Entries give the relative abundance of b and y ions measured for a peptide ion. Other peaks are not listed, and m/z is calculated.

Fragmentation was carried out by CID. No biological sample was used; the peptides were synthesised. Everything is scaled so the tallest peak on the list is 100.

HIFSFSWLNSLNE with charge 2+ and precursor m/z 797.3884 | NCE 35
251.150 3 b2
262.103 36 y2
360.179 1 b6 2+
375.187 12 y3
398.219 9 b3
453.219 4 b7 2+
462.219 23 y4
485.251 8 b4
566.782 5 b9 2+
576.262 49 y5
610.298 32 b10 2+
632.319 41 b5
689.346 65 y6
719.351 42 b6
723.862 45 b12 2+
875.426 25 y7
905.430 76 b7
962.458 36 y8
1018.515 100 b8
1109.526 8 y9
1132.557 58 b9
1196.558 11 y10
1219.589 25 b10
1332.674 81 b11
1343.627 4 y11
1446.716 4 b12

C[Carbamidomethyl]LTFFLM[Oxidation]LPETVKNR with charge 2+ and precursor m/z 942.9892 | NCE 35
274.122 1 b2
289.162 2 y2
375.170 4 b3
417.257 9 y3
422.238 2 y7 2+
516.325 7 y4
522.238 4 b4
552.298 21 y9 2+
617.373 15 y5
669.307 7 b5
682.374 7 y11 2+
746.416 10 y6
782.391 10 b6
806.432 15 y13 2+
843.468 100 y7
862.974 6 y14 2+
929.426 7 b7
956.552 34 y8
1042.510 8 b8
1103.588 30 y9
1139.563 4 b9
1216.672 29 y10
1268.605 1 b10
1363.740 15 y11
1369.653 1 b11
1468.721 3 b12
1510.809 5 y12
1596.816 1 b13
1611.856 5 y13
1710.859 4 b14

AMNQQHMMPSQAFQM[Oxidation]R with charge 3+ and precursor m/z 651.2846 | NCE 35
203.085 1 b2
299.144 1 y4 2+
317.128 1 b3
322.154 3 y2
355.656 2 b6 2+
398.692 2 y6 2+
421.176 4 b7 2+
442.208 1 y7 2+
445.186 2 b4
450.213 12 y3
490.735 100 y8 2+
535.222 4 b9 2+
556.255 8 y9 2+
573.245 2 b5
578.738 13 b10 2+
597.281 34 y4
621.775 3 y10 2+
642.768 22 b11 2+
668.318 25 y5
678.286 25 b12 2+
690.305 7 y11 2+
710.304 3 b6
751.820 8 b13 2+
754.334 5 y12 2+
796.377 12 y6
815.850 4 b14 2+
818.363 5 y13 2+
841.344 7 b7
875.385 44 y14 2+
883.409 7 y7
889.367 3 b15 2+
972.385 58 b8
980.462 26 y8
1069.438 1 b9
1111.502 1 y9
1156.470 2 b10
1242.543 1 y10
1284.528 1 b11
1355.565 1 b12
1502.634 1 b13

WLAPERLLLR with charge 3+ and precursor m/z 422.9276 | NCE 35
144.605 1 y2 2+
175.119 24 y1
201.147 2 y3 2+
288.203 12 y2
300.171 16 b2
335.740 3 y5 2+
371.208 4 b3
377.206 2 b6 2+
400.261 4 y6 2+
401.287 22 y3
433.748 1 b7 2+
448.787 24 y7 2+
468.261 1 b4
484.306 100 y8 2+
490.290 1 b8 2+
514.371 1 y4
540.848 30 y9 2+
546.832 1 b9 2+
597.303 1 b5
670.472 18 y5
753.404 1 b6
896.568 1 y7

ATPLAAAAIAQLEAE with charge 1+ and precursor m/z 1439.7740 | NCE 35
454.266 1 b5
525.303 1 b6
589.283 1 y5
596.340 4 b7
660.320 1 y6
667.377 14 b8
773.404 2 y7
780.461 33 b9
844.441 2 y8
851.499 31 b10
915.478 2 y9
979.557 25 b11
986.515 2 y10
1057.552 2 y11
1092.641 88 b12
1221.684 86 b13
1267.689 11 y13
1292.721 100 b14
1368.737 1 y14

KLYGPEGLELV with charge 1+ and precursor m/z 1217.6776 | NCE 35
405.250 1 b3
462.271 1 b4
473.297 1 y4
530.318 1 y5
559.324 1 b5
659.361 1 y6
688.366 22 b6
745.388 7 b7
756.414 15 y7
813.435 20 y8
858.472 28 b8
976.499 17 y9
987.515 60 b9
1089.583 8 y10
1100.599 100 b10

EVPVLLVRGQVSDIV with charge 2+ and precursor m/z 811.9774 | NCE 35
229.118 1 b2
231.170 1 y2
326.171 1 b3
346.197 1 y3
425.239 1 b4
433.229 7 y4
437.243 1 y8 2+
482.303 1 b9 2+
532.298 5 y5
538.324 4 b5
543.319 1 y10 2+
546.332 2 b10 2+
595.866 8 b11 2+
599.861 1 y11 2+
639.382 21 b12 2+
651.408 9 b6
660.356 2 y6
696.896 50 b13 2+
697.922 59 y13 2+
717.378 10 y7
747.456 1 y14 2+
750.476 9 b7
753.438 100 b14 2+
873.479 16 y8
906.577 27 b8
963.599 5 b9
972.547 13 y9
1085.631 10 y10
1091.657 19 b10
1190.726 36 b11
1198.715 6 y11
1277.758 7 b12
1297.784 1 y12
1392.785 8 b13
1394.837 4 y13
1505.869 1 b14

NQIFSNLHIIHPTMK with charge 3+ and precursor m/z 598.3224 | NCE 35
243.109 12 b2
278.153 1 y2
356.193 8 b3
379.201 1 y3
420.244 1 y7 2+
476.254 2 y4
477.743 1 b8 2+
488.773 1 y8 2+
503.261 1 b4
534.285 1 b9 2+
545.315 1 y9 2+
590.293 1 b5
590.827 1 b10 2+
602.337 1 y10 2+
613.313 1 y5
645.853 9 y11 2+
659.357 1 b11 2+
704.336 1 b6
719.387 64 y12 2+
726.397 1 y6
758.407 1 b13 2+
775.929 100 y13 2+
817.420 1 b7
823.927 1 b14 2+
839.481 1 y7
839.958 1 y14 2+
954.479 1 b8
976.540 1 y8
1067.563 1 b9
1089.624 1 y9
1180.647 1 b10
1317.706 1 b11

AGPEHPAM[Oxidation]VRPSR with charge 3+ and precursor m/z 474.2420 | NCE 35
175.119 1 y1
180.106 1 y3 2+
226.119 2 b3
258.156 1 y4 2+
262.151 1 y2
295.140 1 b6 2+
307.690 1 y5 2+
355.161 6 b4
359.204 2 y3
381.208 2 y6 2+
404.176 2 b8 2+
416.727 4 y7 2+
465.253 100 y8 2+
492.220 27 b5
531.761 1 b10 2+
533.782 67 y9 2+
580.287 1 b11 2+
589.273 6 b6
598.304 24 y10 2+
623.803 1 b12 2+
646.830 19 y11 2+
660.310 1 b7
675.341 2 y12 2+
761.409 1 y6
807.345 1 b8
832.446 1 y7
906.414 1 b9
929.499 1 y8
1062.515 1 b10

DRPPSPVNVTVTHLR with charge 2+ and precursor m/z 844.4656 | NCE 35
272.135 2 b2
288.203 1 y2
369.188 1 b3
375.201 1 b7 2+
413.251 1 y7 2+
425.262 1 y3
432.222 1 b8 2+
466.241 1 b4
470.272 1 y8 2+
526.310 1 y4
532.280 1 b10 2+
553.273 1 b5
568.333 1 y10 2+
581.814 1 b11 2+
611.849 1 y11 2+
625.378 1 y5
632.338 1 b12 2+
650.326 1 b6
660.375 1 y12 2+
700.868 3 b13 2+
708.902 19 y13 2+
726.426 2 y6
749.394 1 b7
757.410 4 b14 2+
786.952 100 y14 2+
825.494 3 y7
863.437 1 b8
939.537 1 y8
962.505 1 b9
1038.605 1 y9
1063.553 1 b10
1135.658 4 y10
1162.621 2 b11
1222.690 1 y11
1263.669 2 b12
1319.743 1 y12
1400.728 2 b13
1416.796 15 y13
1513.812 3 b14

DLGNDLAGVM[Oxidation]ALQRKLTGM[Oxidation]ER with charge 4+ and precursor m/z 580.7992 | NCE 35
175.119 2 y1
226.102 1 y3 2+
229.118 50 b2
284.153 1 y7 3+
286.140 6 b3
304.162 1 y2
305.137 1 y5 2+
336.187 1 y8 3+
361.679 2 y6 2+
378.873 1 y9 3+
400.183 6 b4
416.568 1 y10 3+
440.247 1 y11 3+
451.197 2 y3
489.259 8 y12 3+
508.218 3 y4
515.210 9 b5
533.615 3 b15 3+
567.806 14 y9 2+
571.310 2 b16 3+
602.662 100 y16 3+
609.266 7 y5
624.348 1 y10 2+
628.294 5 b6
659.867 4 y11 2+
698.026 14 y19 3+
716.026 3 b20 3+
722.350 6 y6
733.384 7 y12 2+
735.872 48 b14 2+
756.352 4 b8
782.919 4 y13 2+
811.429 18 y14 2+
846.948 14 y15 2+
850.445 1 y7
855.421 1 b9
856.462 1 b16 2+
903.490 4 y16 2+
935.496 1 b18 2+
961.003 2 y17 2+
1002.456 1 b10
1009.014 1 b19 2+
1046.536 1 y19 2+
1073.493 1 b11
1073.535 1 b20 2+

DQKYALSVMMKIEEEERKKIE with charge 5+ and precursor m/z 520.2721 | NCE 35
148.060 1 y1
173.116 1 y4 3+
195.123 1 y3 2+
225.150 1 y5 3+
244.093 15 b2
259.171 1 y4 2+
261.145 2 y2
268.129 2 b4 2+
268.164 2 y6 3+
303.648 9 b5 2+
311.178 3 y7 3+
354.193 3 y8 3+
360.190 37 b6 2+
372.188 7 b3
389.239 2 y3
397.207 1 y9 3+
401.743 25 y6 2+
403.706 17 b7 2+
432.554 1 b11 3+
434.902 13 y10 3+
453.240 9 b8 2+
466.264 6 y7 2+
477.600 9 y11 3+
513.263 3 b13 3+
517.334 1 y4
521.280 1 y12 3+
530.785 9 y8 2+
535.251 9 b4
556.277 2 b14 3+
595.307 14 y9 2+
597.983 86 y14 3+
606.288 72 b5
642.306 4 b16 3+
648.328 6 b11 2+
651.849 29 y10 2+
664.688 100 y16 3+
673.436 4 y5
688.367 30 y17 3+
694.340 3 b17 3+
715.896 14 y11 2+
719.372 36 b6
737.038 5 b18 3+
742.722 7 y18 3+
769.391 1 b13 2+
781.416 7 y12 2+
785.420 1 y19 3+
802.478 1 y6
806.404 14 b7
817.431 1 b20 3+
828.106 1 y20 3+
833.913 3 b14 2+
846.937 9 y13 2+
896.471 1 y14 2+
898.434 1 b15 2+
905.473 5 b8
931.521 1 y7
939.987 1 y15 2+
1036.513 1 b9
1060.563 1 y8
1167.554 1 b10
1189.606 1 y9